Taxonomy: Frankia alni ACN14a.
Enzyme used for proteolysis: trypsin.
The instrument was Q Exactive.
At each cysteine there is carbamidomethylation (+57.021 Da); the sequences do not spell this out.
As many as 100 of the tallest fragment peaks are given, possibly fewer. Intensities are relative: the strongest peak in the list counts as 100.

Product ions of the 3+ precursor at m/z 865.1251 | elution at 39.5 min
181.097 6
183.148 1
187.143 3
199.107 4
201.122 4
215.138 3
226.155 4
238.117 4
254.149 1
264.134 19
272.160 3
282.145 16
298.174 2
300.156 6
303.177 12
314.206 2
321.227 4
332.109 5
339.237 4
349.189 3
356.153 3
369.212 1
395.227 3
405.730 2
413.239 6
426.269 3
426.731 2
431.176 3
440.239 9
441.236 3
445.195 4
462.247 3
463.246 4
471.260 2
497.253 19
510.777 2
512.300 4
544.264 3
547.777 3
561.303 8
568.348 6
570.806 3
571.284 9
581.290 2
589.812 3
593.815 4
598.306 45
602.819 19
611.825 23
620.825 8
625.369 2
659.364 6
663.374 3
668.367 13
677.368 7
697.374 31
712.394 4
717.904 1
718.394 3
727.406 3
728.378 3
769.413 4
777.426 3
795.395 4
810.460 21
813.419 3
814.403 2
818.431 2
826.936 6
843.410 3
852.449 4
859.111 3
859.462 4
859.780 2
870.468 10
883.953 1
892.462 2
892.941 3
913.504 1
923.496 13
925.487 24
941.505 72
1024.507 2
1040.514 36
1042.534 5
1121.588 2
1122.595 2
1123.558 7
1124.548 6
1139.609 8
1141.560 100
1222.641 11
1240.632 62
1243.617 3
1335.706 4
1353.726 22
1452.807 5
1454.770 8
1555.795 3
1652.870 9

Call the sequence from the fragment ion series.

Precursor record: m/z 865.1251 | charge 3+ | neutral mass 2592.353 Da.

The y ladder begins at 19.018 (water plus a proton) and is read from the C-terminus:
y(n) 303.177: +284.159 = a mass that would fit Q + R
y(n) 440.239: +137.062 = H
y(n) 497.253: +57.014 = G
y(n) 598.306: +101.053 = T
y(n) 697.374: +99.068 = V
y(n) 810.460: +113.086 = L/I
y(n) 925.487: +115.027 = D
y(n) 1040.514: +115.027 = D
y(n) 1141.560: +101.046 = T
y(n) 1454.770: +313.210 = a gap, left open
y(n) 1652.870: +198.100 = a mass that would fit P + T
Step from the last y ion to MH+: 940.49 = a gap, left open

Series: b; read from: N-terminus; start: a proton (1.007):
b2 226.155: +225.148 = a mass that would fit K + P
b3 339.237: +113.082 = L/I
b4 426.269: +87.032 = S
b6 568.348: +142.079 = possibly A + A
b7 625.369: +57.021 = G
b8 712.394: +87.025 = S
b9 769.413: +57.019 = G
b10 870.468: +101.055 = T
b11 941.505: +71.037 = A
b13 1139.609: +198.104 = a mass that would fit P + T
b15 1353.726: +214.117 = a mass that would fit L/I + T
b16 1452.807: +99.081 = V

From these steps alone: <225.148>LS<142.079>GSGTA<198.104><214.117>VTDDLVTGH<284.159>. Mass does not tell L from I, so L stands for either.

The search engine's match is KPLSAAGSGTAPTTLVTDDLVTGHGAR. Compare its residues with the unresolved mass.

Gap 225.148 -> KP (225.148)
Gap 142.079 -> AA (142.074)
Gap 198.104 -> PT (198.100)
Gap 214.117 -> TL (214.132)
Gap 284.159 -> GAR (284.160)
The whole peptide comes to 2592.351 Da, against 2592.353 measured.

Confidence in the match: 99%
Labelled peaks: {"int. PT-18": 181.097, "int. TL-28": 187.143, "int. PT": 199.107, "int. LS": 201.122, "int. TL": 215.138, "b2": 226.155, "int. LSA-18": 254.149, "int. LSA": 272.160, "int. PTT-18": 282.145, "int. PLS": 298.174, "int. PTT": 300.156, "y3": 303.177, "int. TLV": 314.206, "b3-18": 321.227, "int. TDD": 332.109, "b3": 339.237, "y7^2+": 349.189, "int. PLSA": 369.212, "y8^2+": 405.730, "int. PTTL": 413.239, "b4": 426.269, "b10-18^2+": 426.731, "int. VTDD": 431.176, "y4": 440.239, "int. TDDL": 445.195, "b11-18^2+": 462.247, "y9^2+": 463.246, "b11^2+": 471.260, "y5": 497.253, "b12-18^2+": 510.777, "b13-18^2+": 561.303, "b6": 568.348, "y11^2+": 571.284, "y6-17": 581.290, "y6": 598.306, "b14-18^2+": 611.825, "b14^2+": 620.825, "b7": 625.369, "b15-18^2+": 668.367, "b15^2+": 677.368, "y7": 697.374, "b8": 712.394, "b16-18^2+": 717.904, "b16-17^2+": 718.394, "b9": 769.413, "b17^2+": 777.426, "y8": 810.460, "y16-17^2+": 818.431, "y16^2+": 826.936, "b10-18": 852.449, "precursor-18^3+": 859.111, "precursor-17^3+": 859.462, "b10": 870.468, "b19-17^2+": 883.953, "b19^2+": 892.462, "b11-18": 923.496, "y9": 925.487, "b11": 941.505, "y10": 1040.514, "b13-18": 1121.588, "b13-17": 1122.595, "y11-18": 1123.558, "y11-17": 1124.548, "b13": 1139.609, "y11": 1141.560, "b14-18": 1222.641, "b14": 1240.632, "b15-18": 1335.706, "b15": 1353.726, "b16": 1452.807, "y14": 1454.770, "y15": 1555.795, "y16": 1652.870}